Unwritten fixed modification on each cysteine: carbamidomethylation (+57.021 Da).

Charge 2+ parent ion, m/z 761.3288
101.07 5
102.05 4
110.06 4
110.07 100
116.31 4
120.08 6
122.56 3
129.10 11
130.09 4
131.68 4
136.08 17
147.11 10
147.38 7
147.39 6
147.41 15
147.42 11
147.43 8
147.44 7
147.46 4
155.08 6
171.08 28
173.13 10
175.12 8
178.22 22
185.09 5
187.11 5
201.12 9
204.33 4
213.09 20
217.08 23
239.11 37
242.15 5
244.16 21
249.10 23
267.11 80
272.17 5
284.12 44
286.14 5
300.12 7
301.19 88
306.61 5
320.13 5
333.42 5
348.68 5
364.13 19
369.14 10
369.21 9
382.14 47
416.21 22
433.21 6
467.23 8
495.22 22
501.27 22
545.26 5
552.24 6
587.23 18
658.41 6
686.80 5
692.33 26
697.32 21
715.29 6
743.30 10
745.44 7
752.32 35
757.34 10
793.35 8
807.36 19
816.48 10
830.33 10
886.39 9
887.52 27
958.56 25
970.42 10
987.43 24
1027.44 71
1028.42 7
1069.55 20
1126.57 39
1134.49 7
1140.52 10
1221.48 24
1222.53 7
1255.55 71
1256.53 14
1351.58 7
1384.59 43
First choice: HEDIGYDFEDGPK
ID confidence: 99%
Error: +0.7 ppm | Bonds covered: 12 of 12 | Observed mass: 1520.643 Da | Cleavage: one end was not made by the enzyme | Residues the ladder does not order: none
Annotation: Imm-E at 102.05 | Imm-H at 110.07 | Imm-F at 120.08 | y_1-H2O+ at 129.10 | y_1-NH3+ at 130.09 | Imm-Y at 136.08 | y_1+ at 147.11 | internal GP at 155.08 | a_2+ at 239.11 | y_2+ at 244.16 | b_2-H2O+ at 249.10 | b_2+ at 267.11 | internal DIG at 286.14 | y_3+ at 301.19 | b_3-H2O+ at 364.13 | b_3+ at 382.14 | y_4+ at 416.21 | a_4+ at 467.23 | b_4+ at 495.22 | y_5+ at 545.26 | b_5+ at 552.24 | y_6+ at 692.33 | b_6+ at 715.29 | prec-H2O++ at 752.32 | y_7+ at 807.36 | b_7+ at 830.33 | y_8+ at 970.42 | y_9+ at 1027.44 | y_10+ at 1140.52 | b_10+ at 1221.48 | y_11+ at 1255.55 | y_12+ at 1384.59

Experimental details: The sample: run type: standard; material: synthetic tryptic peptide pool. The instrument in this experiment was Orbitrap Fusion ETD; ions were fragmented by HCD. Sample: chemically synthesised peptides.